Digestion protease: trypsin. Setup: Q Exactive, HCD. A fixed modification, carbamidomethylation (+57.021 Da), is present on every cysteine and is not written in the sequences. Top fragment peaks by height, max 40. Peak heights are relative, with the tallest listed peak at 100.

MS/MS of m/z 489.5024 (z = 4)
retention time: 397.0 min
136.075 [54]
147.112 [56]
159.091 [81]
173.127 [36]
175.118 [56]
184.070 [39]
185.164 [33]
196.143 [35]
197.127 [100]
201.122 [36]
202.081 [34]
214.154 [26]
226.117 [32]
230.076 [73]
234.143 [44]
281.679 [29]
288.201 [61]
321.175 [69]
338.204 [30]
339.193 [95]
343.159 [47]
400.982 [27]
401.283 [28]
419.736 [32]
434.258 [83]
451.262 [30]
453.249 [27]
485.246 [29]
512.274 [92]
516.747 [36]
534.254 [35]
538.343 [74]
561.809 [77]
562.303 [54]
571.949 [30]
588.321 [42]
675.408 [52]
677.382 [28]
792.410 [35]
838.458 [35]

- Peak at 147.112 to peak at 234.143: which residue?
  Gap 87.031: serine (S), residue mass 87.032.

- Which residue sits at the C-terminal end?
  K (lysine).

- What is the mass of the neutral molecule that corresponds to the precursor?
  1953.980 Da, calculated as (m/z − 1.00728) × 4.

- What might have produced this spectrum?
  QLLNHWEELDDKLSSK (prob. 0.99)

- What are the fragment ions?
  339.193: y6²⁺; 434.258: y4; 159.091: immonium W; 321.175: y3; 147.112: y1; 234.143: y2; 588.321: b5-H2O; 516.747: b8-H2O²⁺; 201.122: internal LS; 173.127: internal LS-CO; 534.254: y13³⁺; 792.410: b6; 338.204: b3-NH3; 571.949: y14³⁺; 451.262: b4-H2O; 485.246: prec-NH3⁴⁺; 281.679: y5²⁺; 677.382: y6; 453.249: y8²⁺; 214.154: a2

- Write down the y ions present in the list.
  y1, y2, y3, y4, y5, y6, y8, y13 and y14.

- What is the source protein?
  SH3 domain-containing protein (TRIADDRAFT_59818, B3S6I6, Trichoplax adhaerens), residues 129 to 144.